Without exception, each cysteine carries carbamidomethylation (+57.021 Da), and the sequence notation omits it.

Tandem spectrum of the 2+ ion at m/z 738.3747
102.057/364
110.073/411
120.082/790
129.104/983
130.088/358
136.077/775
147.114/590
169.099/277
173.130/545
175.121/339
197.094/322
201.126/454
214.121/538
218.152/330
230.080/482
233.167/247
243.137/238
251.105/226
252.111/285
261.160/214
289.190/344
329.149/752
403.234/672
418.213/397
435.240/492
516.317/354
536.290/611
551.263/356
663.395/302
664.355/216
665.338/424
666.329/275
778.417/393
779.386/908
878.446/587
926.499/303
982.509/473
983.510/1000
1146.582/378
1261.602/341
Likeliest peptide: [Acetyl]-VLEGN[Deamidated]EQFINAAK
How sure: about even
Other contenders: [Acetyl]-VLEGNEQ[Deamidated]FINAAK - less likely; [Acetyl]-VLEGNEQFINAAK at M+1 - less likely
Precursor neutral mass: 1474.735 Da
Matched peaks for the leading candidate:
m/z 147.114: y1
m/z 218.152: y2
m/z 289.190: y3
m/z 403.234: y4
m/z 516.317: y5
m/z 663.395: y6
m/z 129.104: y1-H2O
m/z 130.088: y1-NH3
m/z 201.126: y2-NH3
m/z 102.057: Imm-E
m/z 120.082: Imm-F

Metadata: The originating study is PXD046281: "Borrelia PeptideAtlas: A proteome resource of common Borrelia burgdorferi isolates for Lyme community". Sample: Borreliella burgdorferi. Sample details: strain: B31; time: stationary phase; method: Q Exactive.